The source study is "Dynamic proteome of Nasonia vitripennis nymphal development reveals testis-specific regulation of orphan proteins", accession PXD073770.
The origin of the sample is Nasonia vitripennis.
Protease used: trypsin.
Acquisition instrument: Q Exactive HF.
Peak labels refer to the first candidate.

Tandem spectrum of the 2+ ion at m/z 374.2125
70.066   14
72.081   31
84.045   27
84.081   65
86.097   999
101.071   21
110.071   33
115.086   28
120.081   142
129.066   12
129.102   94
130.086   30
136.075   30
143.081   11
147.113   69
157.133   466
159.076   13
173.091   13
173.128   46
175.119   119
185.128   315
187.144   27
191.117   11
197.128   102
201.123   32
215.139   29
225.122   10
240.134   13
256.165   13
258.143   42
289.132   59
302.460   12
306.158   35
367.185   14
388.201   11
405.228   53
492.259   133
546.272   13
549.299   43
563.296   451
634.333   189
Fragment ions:
  86.10 imm(L/I)
  157.13 a2+
  563.30 y5+
  185.13 b2+
  634.33 y6+
  492.26 y4+
  175.12 y1+
  289.13 y2-NH3+
  405.23 y3+
  258.14 internal ASV
  306.16 y2+
  72.08 imm(V)
  115.09 internal AA-CO
  256.17 b3+
  240.13 internal ASV-H2O
  159.08 internal AS
  546.27 y5-NH3+
  143.08 internal AA
  388.20 y3-NH3+
Candidates:
1. LAASVMR [very strong]
Calculated monoisotopic mass: 746.4109 Da
Precursor error: -0.6 ppm
Intensity explained: 77%
Bond coverage: 6 of 6
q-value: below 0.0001
Protein's organism: Nasonia vitripennis
Precursor neutral mass: 746.410 Da
Order not shown by the fragments: none